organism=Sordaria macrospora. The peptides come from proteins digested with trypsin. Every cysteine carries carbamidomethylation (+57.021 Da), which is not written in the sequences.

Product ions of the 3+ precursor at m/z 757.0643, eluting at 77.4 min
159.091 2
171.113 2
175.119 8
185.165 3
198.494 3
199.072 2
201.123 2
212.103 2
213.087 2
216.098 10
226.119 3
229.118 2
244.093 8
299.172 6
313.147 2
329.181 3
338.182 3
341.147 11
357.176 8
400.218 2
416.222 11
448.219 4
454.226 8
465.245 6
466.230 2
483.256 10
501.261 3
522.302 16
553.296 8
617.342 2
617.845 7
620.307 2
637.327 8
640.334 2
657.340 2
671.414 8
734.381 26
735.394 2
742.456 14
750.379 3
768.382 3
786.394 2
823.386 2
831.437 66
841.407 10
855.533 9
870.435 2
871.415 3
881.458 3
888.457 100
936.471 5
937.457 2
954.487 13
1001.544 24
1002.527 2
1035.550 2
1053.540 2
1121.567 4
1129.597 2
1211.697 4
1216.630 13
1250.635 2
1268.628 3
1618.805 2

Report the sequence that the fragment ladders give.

Precursor (3+) at m/z 757.0643: neutral mass 2268.171 Da.

Starting from water plus a proton (19.018), the y series reads from the C-terminus:
y1 175.119: +156.101 = R
y2 338.182: +163.063 = Y
y4 522.302: +184.120 = maybe A + L/I; order not shown
y5 637.327: +115.025 = D
y6 734.381: +97.054 = P
y7 831.437: +97.056 = P
y8 888.457: +57.020 = G
y9 1001.544: +113.087 = L/I
y10 1129.597: +128.053 = Q
y11 1216.630: +87.033 = S
From the end of the y ladder to the whole peptide (MH+): 1052.55 = a gap of unknown composition

b ladder (N-terminus first), start = proton (1.007):
b2 171.113: +170.106 = maybe A + V, or G + L/I; order not shown
b3 299.172: +128.059 = Q
b4 400.218: +101.046 = T
b5 501.261: +101.043 = T
b 841.407: +340.146 = a gap of unknown composition
b 954.487: +113.080 = L/I

Joining the ladders at b 954.487 and y 1216.630: 99.07 = V

Reading, N- to C-terminus: <gap 170.106>QTT<gap 340.146>LVSQLGPPD<gap 184.120>YR (unresolved stretches are given as masses). Leu and Ile weigh the same, so both are written L.

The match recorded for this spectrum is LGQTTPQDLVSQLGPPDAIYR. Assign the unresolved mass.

LG weighs 170.106, for the gap of 170.106.
PQD weighs 340.138, for the gap of 340.146.
AI weighs 184.121, for the gap of 184.120.
Peptide mass: 2268.175 Da (calculated).

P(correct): 0.99
Annotated peaks:
b2	171.11
y1	175.12
DL-CO internal	201.12
PD internal	213.09
SQ internal	216.10
PQ internal	226.12
DL internal	229.12
QD internal	244.09
b3	299.17
SQL internal	329.18
y2	338.18
PQD internal	341.15
QDL internal	357.18
b4	400.22
y7²⁺	416.22
PQDL internal	454.23
b5-H2O	483.26
b5	501.26
y4	522.30
PQDLV internal	553.30
y5-NH3	620.31
y5	637.33
PQDLVS internal	640.33
y6	734.38
b8-H2O	823.39
y7	831.44
b8	841.41
y8-H2O	870.44
y8	888.46
b9-H2O	936.47
b9-NH3	937.46
b9	954.49
y9	1001.54
b10-H2O	1035.55
y10	1129.60
y11	1216.63
b12-H2O	1250.64